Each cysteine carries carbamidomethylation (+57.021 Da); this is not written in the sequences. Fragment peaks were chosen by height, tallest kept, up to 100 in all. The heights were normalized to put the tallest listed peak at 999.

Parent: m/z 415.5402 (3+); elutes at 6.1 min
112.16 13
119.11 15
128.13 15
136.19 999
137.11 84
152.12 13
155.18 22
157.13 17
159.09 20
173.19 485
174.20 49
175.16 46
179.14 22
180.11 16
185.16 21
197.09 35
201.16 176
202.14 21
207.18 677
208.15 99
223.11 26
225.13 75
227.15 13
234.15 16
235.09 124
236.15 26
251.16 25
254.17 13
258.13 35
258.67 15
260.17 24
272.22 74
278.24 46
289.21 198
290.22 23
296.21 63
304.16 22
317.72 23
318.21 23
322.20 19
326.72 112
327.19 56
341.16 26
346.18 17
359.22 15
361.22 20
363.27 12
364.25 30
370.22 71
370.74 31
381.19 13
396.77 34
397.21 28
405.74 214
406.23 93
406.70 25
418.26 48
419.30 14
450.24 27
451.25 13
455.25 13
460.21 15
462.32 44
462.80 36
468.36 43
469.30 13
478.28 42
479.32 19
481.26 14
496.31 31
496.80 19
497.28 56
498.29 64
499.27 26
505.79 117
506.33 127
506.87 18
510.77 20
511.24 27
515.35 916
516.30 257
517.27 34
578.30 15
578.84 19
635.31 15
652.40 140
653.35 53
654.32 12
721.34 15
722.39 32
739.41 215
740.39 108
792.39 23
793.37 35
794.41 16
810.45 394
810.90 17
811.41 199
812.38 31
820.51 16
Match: AYSIASHPENR
Probability: 0.99
Alternatives: n/a
PTMs: none | Formula: C53H81N17O18 | Calculated monoisotopic mass: 1243.5945 Da | Cleavages seen: 8 of 10 | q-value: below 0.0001 | Precursor neutral mass: 1243.599 Da | Order not shown by the fragments: A1-Y2, N10-R11
Labelled peaks: 289.21 y2, 418.26 y3, 515.35 y4, 652.40 y5, 326.72 y5^2, 739.41 y6, 370.22 y6^2, 810.45 y7, 405.74 y7^2, 462.32 y8^2, 505.79 y9^2, 235.09 b2, 506.33 b5, 272.22 y2-NH3, 498.29 y4-NH3, 304.16 b3-H2O, 207.18 a2, 136.19 Y immonium, 419.30 y3+i, 499.27 y4-NH3+i, 516.30 y4+i, 653.35 y5+i, 740.39 y6+i

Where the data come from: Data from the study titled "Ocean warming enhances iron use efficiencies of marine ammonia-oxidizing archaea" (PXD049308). The specimen is from Nitrosopumilus maritimus SCM1. Conditions of this sample: strain: SCM1; material: whole cells; medium: trace metal clean medium with 1 mM ammonia. Peptides were generated by digestion with trypsin. These spectra were measured on Orbitrap Fusion. Fragments were measured at unit resolution, so match them within 0.5 m/z.